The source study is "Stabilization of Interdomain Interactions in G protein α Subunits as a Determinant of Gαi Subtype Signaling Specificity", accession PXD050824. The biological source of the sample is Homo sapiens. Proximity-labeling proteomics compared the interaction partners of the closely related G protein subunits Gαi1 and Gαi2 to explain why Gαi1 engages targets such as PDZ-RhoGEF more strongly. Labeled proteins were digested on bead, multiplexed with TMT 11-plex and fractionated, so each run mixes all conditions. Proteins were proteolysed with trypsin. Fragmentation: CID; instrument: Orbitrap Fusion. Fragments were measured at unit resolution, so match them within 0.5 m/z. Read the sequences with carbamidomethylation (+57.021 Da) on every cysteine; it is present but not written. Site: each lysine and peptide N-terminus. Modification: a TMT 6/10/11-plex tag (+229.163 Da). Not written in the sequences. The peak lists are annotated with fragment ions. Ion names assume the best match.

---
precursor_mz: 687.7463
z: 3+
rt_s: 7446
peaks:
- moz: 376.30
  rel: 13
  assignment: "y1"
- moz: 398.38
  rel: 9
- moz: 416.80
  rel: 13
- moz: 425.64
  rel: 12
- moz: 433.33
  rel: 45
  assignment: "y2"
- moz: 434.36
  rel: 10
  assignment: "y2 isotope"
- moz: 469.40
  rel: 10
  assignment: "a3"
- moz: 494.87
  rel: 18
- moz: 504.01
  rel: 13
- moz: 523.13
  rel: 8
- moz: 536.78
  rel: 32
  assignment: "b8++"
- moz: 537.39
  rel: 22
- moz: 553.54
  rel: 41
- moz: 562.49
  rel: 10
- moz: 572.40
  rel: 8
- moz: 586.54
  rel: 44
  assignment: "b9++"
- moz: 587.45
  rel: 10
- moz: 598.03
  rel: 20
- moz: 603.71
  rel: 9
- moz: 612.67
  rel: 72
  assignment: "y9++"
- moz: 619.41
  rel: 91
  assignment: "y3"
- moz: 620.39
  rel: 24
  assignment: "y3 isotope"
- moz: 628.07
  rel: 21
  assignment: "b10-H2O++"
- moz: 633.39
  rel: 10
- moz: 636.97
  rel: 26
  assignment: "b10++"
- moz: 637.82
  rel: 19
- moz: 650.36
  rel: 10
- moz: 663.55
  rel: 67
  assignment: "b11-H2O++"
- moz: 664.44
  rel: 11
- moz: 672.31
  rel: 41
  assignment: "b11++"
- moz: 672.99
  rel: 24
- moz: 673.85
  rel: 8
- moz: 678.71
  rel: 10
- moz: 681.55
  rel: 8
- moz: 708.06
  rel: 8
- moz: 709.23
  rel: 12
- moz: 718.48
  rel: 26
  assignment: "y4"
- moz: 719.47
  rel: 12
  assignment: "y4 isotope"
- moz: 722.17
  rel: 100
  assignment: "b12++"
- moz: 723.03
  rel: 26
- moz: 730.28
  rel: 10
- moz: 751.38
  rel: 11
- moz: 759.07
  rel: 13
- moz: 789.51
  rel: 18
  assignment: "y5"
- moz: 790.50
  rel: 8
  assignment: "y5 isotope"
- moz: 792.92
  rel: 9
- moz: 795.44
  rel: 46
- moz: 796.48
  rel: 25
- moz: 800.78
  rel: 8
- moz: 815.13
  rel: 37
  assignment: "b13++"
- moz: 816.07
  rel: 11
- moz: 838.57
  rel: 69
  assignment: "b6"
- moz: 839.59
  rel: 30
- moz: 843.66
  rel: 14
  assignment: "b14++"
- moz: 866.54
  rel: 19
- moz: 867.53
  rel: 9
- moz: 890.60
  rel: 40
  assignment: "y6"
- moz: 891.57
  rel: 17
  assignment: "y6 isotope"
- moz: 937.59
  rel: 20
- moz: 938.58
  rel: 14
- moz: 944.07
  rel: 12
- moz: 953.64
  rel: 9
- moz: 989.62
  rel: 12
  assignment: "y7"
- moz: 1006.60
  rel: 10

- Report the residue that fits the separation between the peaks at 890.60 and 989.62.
  Spacing 99.02 -> valine (V), residue mass 99.07.

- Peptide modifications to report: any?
  Negative.

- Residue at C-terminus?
  Lysine, symbol K.

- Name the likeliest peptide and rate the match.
  GPIIVEPHVTAVWGK
Estimated confidence: 99%

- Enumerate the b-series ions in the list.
  b6, b8, b9, b10, b11, b12, b13 and b14.

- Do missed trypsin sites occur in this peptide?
  The peptide contains none.

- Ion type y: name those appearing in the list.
  y1, y2, y3, y4, y5, y6, y7 and y9.